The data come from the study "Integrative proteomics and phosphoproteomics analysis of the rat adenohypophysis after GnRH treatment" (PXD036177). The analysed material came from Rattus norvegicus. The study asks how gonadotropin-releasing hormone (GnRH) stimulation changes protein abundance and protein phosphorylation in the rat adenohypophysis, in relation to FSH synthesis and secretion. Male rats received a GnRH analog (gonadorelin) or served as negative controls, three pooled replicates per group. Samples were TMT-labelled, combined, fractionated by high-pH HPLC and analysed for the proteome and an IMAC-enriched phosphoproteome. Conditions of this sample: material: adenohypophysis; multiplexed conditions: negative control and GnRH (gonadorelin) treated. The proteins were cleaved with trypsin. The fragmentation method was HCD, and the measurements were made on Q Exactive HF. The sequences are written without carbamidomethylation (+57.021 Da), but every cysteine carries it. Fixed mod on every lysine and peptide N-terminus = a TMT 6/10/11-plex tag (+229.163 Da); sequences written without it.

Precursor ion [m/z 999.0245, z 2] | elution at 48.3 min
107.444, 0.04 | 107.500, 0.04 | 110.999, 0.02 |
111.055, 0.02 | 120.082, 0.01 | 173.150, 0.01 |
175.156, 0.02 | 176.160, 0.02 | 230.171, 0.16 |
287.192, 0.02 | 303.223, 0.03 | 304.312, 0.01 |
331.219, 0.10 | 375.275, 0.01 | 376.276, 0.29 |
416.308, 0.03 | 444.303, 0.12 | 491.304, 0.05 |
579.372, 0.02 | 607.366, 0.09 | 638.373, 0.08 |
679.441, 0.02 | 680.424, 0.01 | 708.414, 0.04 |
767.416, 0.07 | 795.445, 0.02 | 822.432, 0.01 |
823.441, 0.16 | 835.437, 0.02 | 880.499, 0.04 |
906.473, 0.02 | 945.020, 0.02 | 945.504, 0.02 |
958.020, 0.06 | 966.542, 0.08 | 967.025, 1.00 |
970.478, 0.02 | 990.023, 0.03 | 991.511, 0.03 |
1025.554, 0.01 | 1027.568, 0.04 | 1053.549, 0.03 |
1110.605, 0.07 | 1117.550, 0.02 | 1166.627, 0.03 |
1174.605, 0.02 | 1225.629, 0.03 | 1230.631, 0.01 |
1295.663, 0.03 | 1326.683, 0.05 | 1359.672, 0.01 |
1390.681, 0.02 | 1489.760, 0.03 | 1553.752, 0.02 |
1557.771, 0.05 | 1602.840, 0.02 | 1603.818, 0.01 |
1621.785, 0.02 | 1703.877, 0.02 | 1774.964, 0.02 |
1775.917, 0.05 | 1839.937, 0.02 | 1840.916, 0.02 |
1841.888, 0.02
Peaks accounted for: 376.276 is y1 +K, 491.304 is y2 +D, 638.373 is y3 +F, 767.416 is y4 +E, 880.499 is y5 +I, 1027.568 is y6 +F, 1174.605 is y7 +M[+15.9949], 1390.681 is y9 +TD, 1553.752 is y10 +Y, 331.219 is b1 +T, 444.303 is b2 +L, 607.366 is b3 +Y, 708.414 is b4 +T, 823.441 is b5 +D, 970.478 is b6 +M[+15.9949], 1117.550 is b7 +F, 1230.631 is b8 +I, 1359.672 is b9 +E, 1110.605 is y7-CH4SO, 1225.629 is y8-CH4SO, 1326.683 is y9-CH4SO, 1053.549 is b7-CH4SO, 1166.627 is b8-CH4SO, 1557.771 is b11-CH4SO, 303.223 is a1, 416.308 is a2, 579.372 is a3, 680.424 is a4, 795.445 is a5, 967.025 is precursor-CH4SO²⁺, 990.023 is precursor-H2O²⁺, 120.082 is F immonium, 230.171 is tag ion
Match: TLYTDM[+15.9949]FIEFDK (0.99)
PTMs: oxidation on M6; Elemental formula: C87[13C]8H143N15[15N]2O27S; Calculated monoisotopic mass: 1996.0269 Da; Precursor mass error: +3.8 ppm; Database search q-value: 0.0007; Measured neutral mass: 1996.034 Da; Cleavage: one end was not made by the enzyme